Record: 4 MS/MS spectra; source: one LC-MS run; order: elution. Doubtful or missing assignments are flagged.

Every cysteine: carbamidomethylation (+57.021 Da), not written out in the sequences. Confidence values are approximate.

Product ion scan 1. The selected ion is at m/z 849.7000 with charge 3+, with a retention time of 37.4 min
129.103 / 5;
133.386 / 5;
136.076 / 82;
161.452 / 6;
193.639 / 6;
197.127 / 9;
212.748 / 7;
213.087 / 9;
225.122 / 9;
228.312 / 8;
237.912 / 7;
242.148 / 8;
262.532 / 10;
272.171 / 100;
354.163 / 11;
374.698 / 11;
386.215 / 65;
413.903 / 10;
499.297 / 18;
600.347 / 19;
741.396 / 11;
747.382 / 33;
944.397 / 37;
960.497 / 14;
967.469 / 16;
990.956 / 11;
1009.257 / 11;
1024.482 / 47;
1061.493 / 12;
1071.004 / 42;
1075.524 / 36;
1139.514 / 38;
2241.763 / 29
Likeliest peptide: QLEETNNDYETADGGYM[Oxidation]TLNPR
Reliability: very likely, 90%
Theoretical neutral mass: 2546.0867 Da
Mass error: -3.4 ppm
Taxon: Homo sapiens
Ions assigned: imm. Y (136.076), b2-NH3 (225.122), b2 (242.148), y2 (272.171), b3-NH3 (354.163), y3 (386.215), y4 (499.297), y5 (600.347), y6 (747.382), b8 (944.397), y8 (967.469), y9 (1024.482), y10 (1139.514)

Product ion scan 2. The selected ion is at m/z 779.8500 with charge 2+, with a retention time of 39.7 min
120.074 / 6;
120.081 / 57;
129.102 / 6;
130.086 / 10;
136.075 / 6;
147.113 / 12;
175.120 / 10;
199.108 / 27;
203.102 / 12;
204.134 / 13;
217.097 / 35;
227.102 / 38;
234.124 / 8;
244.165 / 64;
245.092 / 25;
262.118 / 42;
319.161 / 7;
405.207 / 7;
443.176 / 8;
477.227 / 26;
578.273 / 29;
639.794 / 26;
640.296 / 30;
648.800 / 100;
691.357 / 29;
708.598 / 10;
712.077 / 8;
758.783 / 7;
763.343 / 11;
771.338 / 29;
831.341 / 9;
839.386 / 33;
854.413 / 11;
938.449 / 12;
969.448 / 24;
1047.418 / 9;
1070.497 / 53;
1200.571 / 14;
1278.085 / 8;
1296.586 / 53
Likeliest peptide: FNPETDYLTGTDGK picked at isotope +1
Reliability: very likely, 85%
Other candidates: FN[Deamidated]PETDYLTGTDGK (long shot, 5%)
The 1 Da shift has two readings: isotope or deamidation.
Theoretical neutral mass: 1556.6995 Da
Taxon: Homo sapiens
Ions assigned for the leading candidate: imm. F (120.081), y1-H2O (129.102), y1-NH3 (130.086), imm. Y (136.075), y1 (147.113), int PE-CO (199.108), y2 (204.134), int PE (227.102), a2 (234.124), b2-NH3 (245.092), b2 (262.118), y3 (319.161), int PETD (443.176), y5 (477.227), y6 (578.273), y12-H2O^2 (639.794), y12-NH3^2 (640.296), y12^2 (648.800), y7 (691.357), y8 (854.413), y9 (969.448), y10 (1070.497), y12 (1296.586)

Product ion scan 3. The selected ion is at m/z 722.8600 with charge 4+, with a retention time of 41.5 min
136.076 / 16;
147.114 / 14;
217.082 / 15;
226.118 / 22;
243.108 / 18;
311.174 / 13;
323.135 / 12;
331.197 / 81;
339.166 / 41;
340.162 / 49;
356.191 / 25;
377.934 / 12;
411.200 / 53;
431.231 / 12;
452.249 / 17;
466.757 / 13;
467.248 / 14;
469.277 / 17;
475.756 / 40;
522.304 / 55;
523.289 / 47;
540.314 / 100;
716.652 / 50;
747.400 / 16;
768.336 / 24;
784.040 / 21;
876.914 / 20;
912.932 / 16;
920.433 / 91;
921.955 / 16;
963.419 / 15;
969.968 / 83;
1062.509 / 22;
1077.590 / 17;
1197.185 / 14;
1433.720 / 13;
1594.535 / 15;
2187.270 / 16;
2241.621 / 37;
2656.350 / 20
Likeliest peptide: QNLLAPQNAVSSEETNDFKQETLPSK
Reliability: very likely, 90%
Theoretical neutral mass: 2887.4199 Da
Mass error: -3.1 ppm
Taxon: Homo sapiens
Ions assigned: y1 (147.114), int SE (217.082), int PQ (226.118), b2 (243.108), y3 (331.197), b3-NH3 (339.166), int PQN (340.162), b3 (356.191), int APQN (411.200), b4-NH3 (452.249), b4 (469.277), b5-H2O (522.304), b5-NH3 (523.289), b5 (540.314), y15^2 (876.914), y16^2 (920.433), y17^2 (969.968), y19^2 (1062.509), y9 (1077.590)

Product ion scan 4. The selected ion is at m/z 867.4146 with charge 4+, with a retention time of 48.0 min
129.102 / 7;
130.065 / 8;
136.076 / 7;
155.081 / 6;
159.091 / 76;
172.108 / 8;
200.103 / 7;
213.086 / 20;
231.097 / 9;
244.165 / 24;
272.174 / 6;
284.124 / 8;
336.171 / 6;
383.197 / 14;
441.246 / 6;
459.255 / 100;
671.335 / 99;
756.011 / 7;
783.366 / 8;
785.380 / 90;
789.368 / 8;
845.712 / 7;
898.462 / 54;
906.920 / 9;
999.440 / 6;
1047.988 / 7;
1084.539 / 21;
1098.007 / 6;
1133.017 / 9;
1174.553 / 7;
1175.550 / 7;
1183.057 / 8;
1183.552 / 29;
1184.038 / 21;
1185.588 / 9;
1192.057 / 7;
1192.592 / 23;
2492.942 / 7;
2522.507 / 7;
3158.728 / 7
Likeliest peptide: QADSGSSEEKQLYNKYPDAVATWLNPDPSQK
Reliability: toss-up, 60%
Ions assigned: y1-H2O (129.102), imm. Y (136.076), imm. W (159.091), a2 (172.108), b2 (200.103), int PD (213.086), int PDA (284.124), y6^2 (336.171), y4-H2O (441.246), y4 (459.255), y6 (671.335), y7 (785.380), y8 (898.462), y9 (1084.539), b21-NH3^2 (1133.017), b22-H2O^2 (1183.057), y10 (1185.588), b22^2 (1192.057)

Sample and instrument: Organism(s): Homo sapiens. Cleaved with trypsin. Fragment ions were generated by HCD.